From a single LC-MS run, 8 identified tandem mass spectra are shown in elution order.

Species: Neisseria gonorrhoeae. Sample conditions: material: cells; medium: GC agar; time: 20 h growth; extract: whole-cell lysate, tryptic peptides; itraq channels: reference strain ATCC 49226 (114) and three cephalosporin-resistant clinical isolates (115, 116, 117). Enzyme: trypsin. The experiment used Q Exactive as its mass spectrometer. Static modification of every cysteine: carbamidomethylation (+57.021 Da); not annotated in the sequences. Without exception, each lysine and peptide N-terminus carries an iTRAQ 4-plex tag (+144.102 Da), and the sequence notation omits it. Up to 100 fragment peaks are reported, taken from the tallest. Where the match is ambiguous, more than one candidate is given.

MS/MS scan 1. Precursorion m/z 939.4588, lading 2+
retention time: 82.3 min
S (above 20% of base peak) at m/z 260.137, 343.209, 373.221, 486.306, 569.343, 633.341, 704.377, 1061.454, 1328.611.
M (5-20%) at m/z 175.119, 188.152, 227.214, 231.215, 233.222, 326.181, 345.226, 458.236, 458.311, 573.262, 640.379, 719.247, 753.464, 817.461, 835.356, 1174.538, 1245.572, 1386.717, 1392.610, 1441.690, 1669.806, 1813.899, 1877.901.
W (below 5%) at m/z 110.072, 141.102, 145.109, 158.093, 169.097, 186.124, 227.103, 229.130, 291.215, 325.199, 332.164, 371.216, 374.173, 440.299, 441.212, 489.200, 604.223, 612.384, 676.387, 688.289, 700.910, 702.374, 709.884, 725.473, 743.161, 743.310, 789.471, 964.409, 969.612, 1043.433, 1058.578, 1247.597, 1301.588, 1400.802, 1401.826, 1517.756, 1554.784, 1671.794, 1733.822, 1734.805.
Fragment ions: y1 +R 175.12, y3 +PA 343.21, y4 +D 458.24, y5 +D 573.26, y6 +D 688.29, y7 +F 835.36, y8 +E 964.41, y9 +P 1061.45, y10 +L 1174.54, y11 +A 1245.57, y12 +M[Oxidation] 1392.61, b1 +D 260.14, b2 +L 373.22, b3 +I 486.31, b4 +M[Oxidation] 633.34, b5 +A 704.38, b6 +L 817.46, y1-NH3 158.09, y2-NH3 229.13, y3-H2O 325.20, y3-NH3 326.18, y4-NH3 441.21, y12-CH4SO 1328.61, y13-CH4SO 1441.69, y14-CH4SO 1554.78, b4-CH4SO 569.34, b5-CH4SO 640.38, b6-CH4SO 753.46, a2 345.23, a3 458.31, a5 676.39, a6 789.47, p 1877.90, internal PA-CO 141.10, internal PA 169.10, internal PE 227.10, internal IM[Oxidation]A 332.16, internal PEF 374.17, internal PEFD 489.20, internal PEFDD 604.22, cleaved tag 145.11
Match: DLIM[Oxidation]ALPEFDDDPAR
Est. probability: 99%
Mods: oxidation on M4; Bonds covered: 13 of 14

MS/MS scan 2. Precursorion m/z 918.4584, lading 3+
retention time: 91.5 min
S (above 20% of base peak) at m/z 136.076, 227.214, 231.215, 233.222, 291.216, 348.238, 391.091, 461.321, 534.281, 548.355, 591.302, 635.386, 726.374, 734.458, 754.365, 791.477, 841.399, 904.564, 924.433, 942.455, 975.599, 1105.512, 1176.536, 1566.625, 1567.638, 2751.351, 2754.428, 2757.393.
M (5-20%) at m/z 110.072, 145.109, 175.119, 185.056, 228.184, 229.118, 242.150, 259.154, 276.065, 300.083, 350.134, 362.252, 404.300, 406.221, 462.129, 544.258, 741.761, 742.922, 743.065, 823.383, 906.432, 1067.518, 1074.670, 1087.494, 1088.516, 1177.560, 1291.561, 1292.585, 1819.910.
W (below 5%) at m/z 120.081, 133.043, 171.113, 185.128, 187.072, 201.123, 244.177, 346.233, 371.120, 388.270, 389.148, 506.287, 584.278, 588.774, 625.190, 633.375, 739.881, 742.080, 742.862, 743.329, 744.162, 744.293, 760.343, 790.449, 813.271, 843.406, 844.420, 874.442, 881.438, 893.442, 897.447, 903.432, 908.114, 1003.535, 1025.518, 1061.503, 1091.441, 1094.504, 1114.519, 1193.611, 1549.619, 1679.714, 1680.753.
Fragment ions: y1 +K 291.22, y2 +G 348.24, y3 +I 461.32, y4 +S 548.36, y5 +S 635.39, y6 +V 734.46, y7 +G 791.48, y8 +I 904.56, y9 +A 975.60, y10 +V 1074.67, b1 +N 259.15, b2 +F 406.22, b3 +Q 534.28, b4 +G 591.30, b5 +Y 754.37, b6 +S 841.40, b7 +T 942.46, b8 +Y 1105.51, b9 +A 1176.54, b10 +D 1291.56, b12 +CD 1566.63, b13 +L 1679.71, b6-H2O 823.38, b7-H2O 924.43, b8-H2O 1087.49, b12-NH3 1549.62, a3 506.29, a5 726.37, internal VA 171.11, internal AI 185.13, internal AD 187.07, internal SI 201.12, internal DL 229.12, internal AIG 242.15, internal DC 276.07, internal YAD 350.13, internal CDL 389.15, internal DCD 391.09, internal ADCD 462.13, Imm-F 120.08, Imm-C(cam) 133.04, Imm-Y 136.08, cleaved tag 145.11, b12 13C 1567.64
Match: NFQGYSTYADCDLVAIGVSSIGK
Est. probability: 99%
Mods: only the fixed ones; Bonds covered: 21 of 22

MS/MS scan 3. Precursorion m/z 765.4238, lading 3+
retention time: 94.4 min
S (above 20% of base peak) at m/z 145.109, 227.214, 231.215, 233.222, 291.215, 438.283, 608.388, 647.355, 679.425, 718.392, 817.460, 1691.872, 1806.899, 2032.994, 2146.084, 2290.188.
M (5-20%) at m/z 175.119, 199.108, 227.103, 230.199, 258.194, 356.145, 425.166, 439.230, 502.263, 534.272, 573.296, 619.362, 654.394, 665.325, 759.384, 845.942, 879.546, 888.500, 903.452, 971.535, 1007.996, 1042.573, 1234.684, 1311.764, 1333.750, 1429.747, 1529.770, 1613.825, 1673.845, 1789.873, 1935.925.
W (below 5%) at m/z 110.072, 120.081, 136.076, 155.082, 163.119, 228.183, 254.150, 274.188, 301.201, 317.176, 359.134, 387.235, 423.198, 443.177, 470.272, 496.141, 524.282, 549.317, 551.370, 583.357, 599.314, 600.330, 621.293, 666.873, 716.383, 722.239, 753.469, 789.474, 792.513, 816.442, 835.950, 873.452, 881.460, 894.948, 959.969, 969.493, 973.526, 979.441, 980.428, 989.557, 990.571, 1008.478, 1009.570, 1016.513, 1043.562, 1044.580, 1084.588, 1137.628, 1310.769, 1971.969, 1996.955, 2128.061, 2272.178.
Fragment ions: y1 +K 291.22, y2 +F 438.28, y3 +I 551.37, y4 +G 608.39, y5 +A 679.43, y6 +L 792.51, y7 +S 879.55, y9 +EE 1137.63, y10 +P 1234.68, b1 +I 258.19, b2 +E 387.24, b3 +M[Oxidation] 534.27, b4 +L 647.36, b5 +A 718.39, b6 +V 817.46, b7 +A 888.50, b8 +T 989.56, y1-NH3 274.19, y8-H2O 990.57, b3-CH4SO 470.27, b4-CH4SO 583.36, b5-CH4SO 654.39, b8-H2O 971.54, b9-H2O 1042.57, a1 230.20, a4 619.36, internal PEE 356.15, internal PEES 443.18, Imm-F 120.08, cleaved tag 145.11
Match: IEM[Oxidation]LAVATAPEESLAGIFK
Est. probability: 99%
Mods: oxidation on M3; Bonds covered: 17 of 18

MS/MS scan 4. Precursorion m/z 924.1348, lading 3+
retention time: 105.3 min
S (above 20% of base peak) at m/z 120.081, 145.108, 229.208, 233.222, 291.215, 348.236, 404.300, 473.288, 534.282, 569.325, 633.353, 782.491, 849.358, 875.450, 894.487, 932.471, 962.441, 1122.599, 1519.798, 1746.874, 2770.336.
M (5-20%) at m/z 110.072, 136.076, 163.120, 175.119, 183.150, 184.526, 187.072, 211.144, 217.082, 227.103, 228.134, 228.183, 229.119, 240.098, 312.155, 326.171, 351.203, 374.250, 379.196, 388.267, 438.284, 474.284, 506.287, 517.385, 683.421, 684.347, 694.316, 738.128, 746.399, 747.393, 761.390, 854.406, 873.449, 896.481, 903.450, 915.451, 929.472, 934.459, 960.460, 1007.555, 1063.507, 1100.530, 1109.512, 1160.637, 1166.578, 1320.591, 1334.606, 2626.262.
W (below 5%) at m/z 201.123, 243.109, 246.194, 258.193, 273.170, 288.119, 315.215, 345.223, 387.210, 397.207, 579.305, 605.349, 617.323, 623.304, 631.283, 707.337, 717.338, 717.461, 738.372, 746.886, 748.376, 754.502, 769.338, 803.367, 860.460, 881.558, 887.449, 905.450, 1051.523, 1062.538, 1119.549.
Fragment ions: y1 +K 291.22, y2 +F 438.28, y3 +M 569.33, y4 +D 684.35, y6 +PL 894.49, y7 +L 1007.56, y8 +D 1122.60, y12++ 746.40, b1 +Q 273.17, b2 +N 387.21, b3 +F 534.28, b4 +V 633.35, b5 +N 747.39, b6 +Q 875.45, b7 +G 932.47, b8 +M 1063.51, b7-NH3 915.45, a3 506.29, a4 605.35, internal TDA 288.12, internal DLP 326.17, Imm-F 120.08, cleaved tag 145.11
Match: QNFVNQGMTDAANLDLPLDMFK
Est. probability: 99%
Mods: only the fixed ones; Bonds covered: 16 of 21; Taxon: Neisseria gonorrhoeae
Further peaks fit a co-eluting peptide: SIQPLVVETAISEIQQGDYLM[Oxidation]K [z=3] - b2 345.22, b3 473.29, b5 683.42, b6 782.49, b7 881.56

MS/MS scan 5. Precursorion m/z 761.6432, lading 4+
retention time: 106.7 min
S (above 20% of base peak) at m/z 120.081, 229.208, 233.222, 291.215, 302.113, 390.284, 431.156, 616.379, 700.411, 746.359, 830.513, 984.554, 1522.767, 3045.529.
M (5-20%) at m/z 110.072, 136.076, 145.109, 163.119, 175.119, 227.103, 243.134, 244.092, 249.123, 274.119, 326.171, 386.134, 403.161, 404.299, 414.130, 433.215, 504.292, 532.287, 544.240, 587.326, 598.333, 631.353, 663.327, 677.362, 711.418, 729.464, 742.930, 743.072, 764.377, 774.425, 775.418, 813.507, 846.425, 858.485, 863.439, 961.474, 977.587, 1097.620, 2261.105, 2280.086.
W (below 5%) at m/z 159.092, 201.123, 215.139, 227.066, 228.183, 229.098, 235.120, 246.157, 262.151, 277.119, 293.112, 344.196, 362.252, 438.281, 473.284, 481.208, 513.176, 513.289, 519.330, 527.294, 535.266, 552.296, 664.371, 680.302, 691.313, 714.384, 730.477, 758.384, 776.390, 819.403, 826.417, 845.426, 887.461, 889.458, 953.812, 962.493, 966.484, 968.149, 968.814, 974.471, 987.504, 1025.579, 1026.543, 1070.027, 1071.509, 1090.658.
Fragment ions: y1 +R 175.12, y5 677.36, y6 +P 774.43, y8 +PL 984.55, y9 +L 1097.62, b4 535.27, b5 +Q 663.33, b6 +T 764.38, b7 +V 863.44, b6-H2O 746.36, b7-H2O 845.43, b7-NH3 846.43, b18-H2O++ 1070.03, Imm-H 110.07, Imm-F 120.08, Imm-Y 136.08, cleaved tag 145.11
Match: FEGGQTVYELLEQNGHLPLPPYIER
Est. probability: 90%
Mods: only the fixed ones; Bonds covered: 9 of 24; Taxon: Neisseria gonorrhoeae

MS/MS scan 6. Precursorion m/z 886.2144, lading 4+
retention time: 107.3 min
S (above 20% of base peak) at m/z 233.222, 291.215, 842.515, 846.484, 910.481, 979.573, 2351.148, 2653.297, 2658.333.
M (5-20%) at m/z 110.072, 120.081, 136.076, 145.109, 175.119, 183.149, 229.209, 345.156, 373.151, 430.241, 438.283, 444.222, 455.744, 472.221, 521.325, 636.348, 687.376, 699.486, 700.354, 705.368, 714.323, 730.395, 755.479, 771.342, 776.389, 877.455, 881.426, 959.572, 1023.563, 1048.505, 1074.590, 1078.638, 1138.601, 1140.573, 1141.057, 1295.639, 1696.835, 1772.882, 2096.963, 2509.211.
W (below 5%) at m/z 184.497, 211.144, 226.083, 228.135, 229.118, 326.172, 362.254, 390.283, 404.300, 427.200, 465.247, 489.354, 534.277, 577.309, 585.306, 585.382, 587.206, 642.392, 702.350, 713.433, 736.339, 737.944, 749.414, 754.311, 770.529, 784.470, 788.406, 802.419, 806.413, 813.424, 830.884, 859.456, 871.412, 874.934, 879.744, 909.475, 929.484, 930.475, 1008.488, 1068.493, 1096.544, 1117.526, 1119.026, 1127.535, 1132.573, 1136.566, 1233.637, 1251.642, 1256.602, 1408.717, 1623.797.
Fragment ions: y1 +R 175.12, y5 585.38, y7 +GL 755.48, y8 +S 842.52, y9 +H 979.57, y10 +V 1078.64, b3 +GLD 430.24, b4 +F 577.31, b5 +Q 705.37, b6 +T 806.41, b7 +A 877.46, b8 +M 1008.49, b9 +Q 1136.57, b16++ 1048.51, b18++ +IA 1140.57, b19 +A 2351.15, b6-H2O 788.41, b7-H2O 859.46, b17-NH3++ 1096.54, Imm-H 110.07, Imm-F 120.08, cleaved tag 145.11
Match: GLDFQTAMQEEEGNKEIAAIVHSGLPTLVR
Est. probability: 90%
Mods: only the fixed ones; Bonds covered: 16 of 29

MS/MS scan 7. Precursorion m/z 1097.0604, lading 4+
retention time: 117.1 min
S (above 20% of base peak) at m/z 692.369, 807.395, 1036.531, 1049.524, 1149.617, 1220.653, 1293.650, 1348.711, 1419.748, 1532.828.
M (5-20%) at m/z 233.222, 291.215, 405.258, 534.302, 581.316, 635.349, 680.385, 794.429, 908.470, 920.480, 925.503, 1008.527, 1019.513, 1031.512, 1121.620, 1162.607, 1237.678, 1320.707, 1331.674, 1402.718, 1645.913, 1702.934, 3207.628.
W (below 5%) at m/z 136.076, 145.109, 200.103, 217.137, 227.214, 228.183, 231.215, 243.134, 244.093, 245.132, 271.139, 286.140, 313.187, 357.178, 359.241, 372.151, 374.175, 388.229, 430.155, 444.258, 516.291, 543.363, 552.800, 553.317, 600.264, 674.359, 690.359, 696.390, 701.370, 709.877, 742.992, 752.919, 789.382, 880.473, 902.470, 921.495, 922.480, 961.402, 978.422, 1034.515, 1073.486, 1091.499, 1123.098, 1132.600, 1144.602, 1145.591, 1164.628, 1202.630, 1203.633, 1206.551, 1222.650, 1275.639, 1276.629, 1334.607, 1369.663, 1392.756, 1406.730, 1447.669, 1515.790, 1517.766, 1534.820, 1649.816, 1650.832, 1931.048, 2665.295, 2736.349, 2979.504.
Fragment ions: y1 +K 291.22, y2 +N 405.26, y3 +E 534.30, y4 +T 635.35, y5 +G 692.37, y6 +D 807.40, y7 +L 920.48, y8 +E 1049.52, y9 +I 1162.61, y10 +M 1293.65, y11 +I 1406.73, y13 +DQ 1649.82, b3 +AVE 444.26, b4 +H 581.32, b5 +V 680.39, b6 +N 794.43, b7 +N 908.47, b8 +Q 1036.53, b9 +I 1149.62, b10 +A 1220.65, b11 +Q 1348.71, b12 +A 1419.75, b13 +L 1532.83, b14 +I 1645.91, b15 +G 1702.93, b17 +ID 1931.05, b20++ +ANE 1123.10, b26 2979.50, y2-NH3 388.23, y3-H2O 516.29, y5-H2O 674.36, y6-H2O 789.38, y7-H2O 902.47, y8-H2O 1031.51, y9-H2O 1144.60, y9-NH3 1145.59, y10-H2O 1275.64, y10-NH3 1276.63, y12-NH3 1517.77, y22-H2O 2665.30, b10-H2O 1202.63, b10-NH3 1203.63, b11-NH3 1331.67, b12-NH3 1402.72, b12-H2O++ 701.37, a7 880.47, a9 1121.62, a11 1320.71, internal AQ 200.10, internal IM-CO 217.14, internal IE 243.13, internal NE 244.09, internal IM 245.13, internal AQA 271.14, internal GID 286.14, internal QIA 313.19, internal IDQ 357.18, internal NEQ 372.15, internal MIE 374.18, internal DANE 430.16, Imm-Y 136.08, cleaved tag 145.11, y13 13C 1650.83
Match: AVEHVNNQIAQALIGIDANEQSYIDQIMIELDGTENK
Est. probability: 99%
Mods: only the fixed ones; Bonds covered: 27 of 36; Taxon: Neisseria gonorrhoeae

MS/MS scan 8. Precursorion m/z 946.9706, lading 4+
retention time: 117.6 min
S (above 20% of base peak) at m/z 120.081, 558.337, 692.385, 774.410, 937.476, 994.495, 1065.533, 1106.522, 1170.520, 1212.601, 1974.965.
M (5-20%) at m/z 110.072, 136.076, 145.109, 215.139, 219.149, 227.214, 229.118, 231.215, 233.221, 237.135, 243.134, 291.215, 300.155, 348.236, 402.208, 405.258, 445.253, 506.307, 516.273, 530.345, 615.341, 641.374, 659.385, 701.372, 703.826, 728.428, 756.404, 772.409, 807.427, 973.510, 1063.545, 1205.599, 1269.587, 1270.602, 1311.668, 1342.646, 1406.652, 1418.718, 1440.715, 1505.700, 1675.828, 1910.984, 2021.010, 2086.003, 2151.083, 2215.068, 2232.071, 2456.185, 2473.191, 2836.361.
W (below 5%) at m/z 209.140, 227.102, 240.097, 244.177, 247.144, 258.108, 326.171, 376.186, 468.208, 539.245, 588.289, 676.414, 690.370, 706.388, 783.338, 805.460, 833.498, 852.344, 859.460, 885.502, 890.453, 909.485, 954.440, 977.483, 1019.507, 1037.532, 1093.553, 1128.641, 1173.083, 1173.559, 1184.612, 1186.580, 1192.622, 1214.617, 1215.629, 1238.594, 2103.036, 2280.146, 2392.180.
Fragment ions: y1 +K 291.22, y2 +N 405.26, y3 +T 506.31, y4 +W 692.39, y6 +M[Oxidation]D 954.44, y8 +SE 1170.52, y9 +V 1269.59, y10 +H 1406.65, y10++ 703.83, y11 +V 1505.70, y13 +GL 1675.83, y16 +GIE 1974.97, y17 +Q 2103.04, y18 +E 2232.07, y19++ +I 1173.08, b1 +V 244.18, b3 +SN 445.25, b4 +L 558.34, b5 +T 659.39, b6 +D 774.41, b7 +Y 937.48, b8 +G 994.50, b9 +A 1065.53, b10 +F 1212.60, b11 +V 1311.67, b12 +E 1440.72, b20 2280.15, y6-CH4SO 890.45, y8-CH4SO 1106.52, y9-CH4SO 1205.60, y10-CH4SO 1342.65, y16-CH4SO 1910.98, y17-NH3 2086.00, y18-NH3 2215.07, y20-H2O 2456.19, b5-H2O 641.37, b6-H2O 756.40, a4 530.35, a7 909.49, a9 1037.53, a10 1184.61, internal VH-CO 209.14, internal LT 215.14, internal FV-CO 219.15, internal VE 229.12, internal VH 237.14, internal EQ-H2O 240.10, internal EI 243.13, internal FV 247.14, internal EQ 258.11, internal GIE 300.16, internal FVE 376.19, Imm-H 110.07, Imm-F 120.08, Imm-Y 136.08, cleaved tag 145.11
Match: VSNLTDYGAFVEIEQGIEGLVHVSEM[Oxidation]DWTNK
Est. probability: 99%
Mods: oxidation on M26; Bonds covered: 24 of 30